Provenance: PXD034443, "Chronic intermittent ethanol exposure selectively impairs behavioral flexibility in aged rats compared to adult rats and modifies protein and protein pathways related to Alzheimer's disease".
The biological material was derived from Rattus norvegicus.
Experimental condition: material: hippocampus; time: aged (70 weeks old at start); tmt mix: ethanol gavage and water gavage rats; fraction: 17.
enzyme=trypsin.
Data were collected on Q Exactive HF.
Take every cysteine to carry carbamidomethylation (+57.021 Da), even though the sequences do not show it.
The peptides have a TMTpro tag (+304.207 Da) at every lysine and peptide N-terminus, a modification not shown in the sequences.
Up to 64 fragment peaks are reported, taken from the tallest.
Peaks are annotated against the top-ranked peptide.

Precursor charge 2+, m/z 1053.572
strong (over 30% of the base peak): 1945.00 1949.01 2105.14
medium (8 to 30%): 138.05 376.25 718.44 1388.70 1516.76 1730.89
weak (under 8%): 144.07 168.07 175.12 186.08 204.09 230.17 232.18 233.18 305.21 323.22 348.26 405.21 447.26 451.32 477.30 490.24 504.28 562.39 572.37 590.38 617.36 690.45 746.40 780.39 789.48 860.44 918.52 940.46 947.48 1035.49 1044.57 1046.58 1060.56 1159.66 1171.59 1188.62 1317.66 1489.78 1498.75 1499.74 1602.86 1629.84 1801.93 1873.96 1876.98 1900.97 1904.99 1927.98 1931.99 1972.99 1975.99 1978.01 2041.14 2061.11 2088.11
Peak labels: 175.12 -> y1, 305.21 -> intact tag, 348.26 -> a1, 376.25 -> b1, 405.21 -> y3, 477.30 -> b2, 504.28 -> y4, 562.39 -> a3, 572.37 -> b3-18, 590.38 -> b3, 617.36 -> y5, 690.45 -> a4, 718.44 -> b4, 746.40 -> y6, 789.48 -> b5, 860.44 -> y7, 918.52 -> b6, 947.48 -> y8, 1044.57 -> prec-18^2, 1046.58 -> b7, 1060.56 -> y9, 1159.66 -> b8, 1171.59 -> y10-17, 1188.62 -> y10, 1317.66 -> y11, 1388.70 -> y12, 1489.78 -> b11, 1498.75 -> y13-18, 1499.74 -> y13-17, 1516.76 -> y13, 1602.86 -> b12, 1629.84 -> y14, 1730.89 -> y15
ID: ATLQAEQLSNELVTER (99%)
Theoretical neutral mass: 2105.1289 Da | Share of listed intensity explained: 39% | Bonds covered: 14 of 15 | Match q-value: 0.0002 | Organism: Rattus norvegicus | Order not shown by the fragments: T14-E15